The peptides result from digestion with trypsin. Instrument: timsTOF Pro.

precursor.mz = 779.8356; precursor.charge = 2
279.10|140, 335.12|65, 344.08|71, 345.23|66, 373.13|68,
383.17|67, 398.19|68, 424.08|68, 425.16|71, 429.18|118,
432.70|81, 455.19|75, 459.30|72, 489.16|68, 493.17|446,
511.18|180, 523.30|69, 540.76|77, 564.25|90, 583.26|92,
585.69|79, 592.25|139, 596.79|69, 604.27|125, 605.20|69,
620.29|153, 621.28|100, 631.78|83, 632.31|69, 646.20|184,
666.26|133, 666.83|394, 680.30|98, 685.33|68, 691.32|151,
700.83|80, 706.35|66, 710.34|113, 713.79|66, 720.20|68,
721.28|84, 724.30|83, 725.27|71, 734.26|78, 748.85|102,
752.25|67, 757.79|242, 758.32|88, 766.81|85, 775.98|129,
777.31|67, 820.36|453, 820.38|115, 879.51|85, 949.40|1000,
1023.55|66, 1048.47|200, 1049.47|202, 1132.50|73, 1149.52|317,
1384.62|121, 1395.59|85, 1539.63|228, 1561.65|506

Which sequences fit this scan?
YDMTVEEAC(cam)DLGR
Probability correct: 0.90
Could also be: -

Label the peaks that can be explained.
620.29  y5
691.32  y6
820.36  y7
949.40  y8
1048.47  y9
1149.52  y10
1395.59  y12
279.10  b2
511.18  b4
1132.50  y10-NH3
631.78  y11-H2O++
493.17  b4-H2O
592.25  b5-H2O
721.28  b6-H2O
1049.47  y9 13C

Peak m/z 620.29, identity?
The peak at m/z 620.29 is y5: the last 5 residues (CDLGR), charge 1+.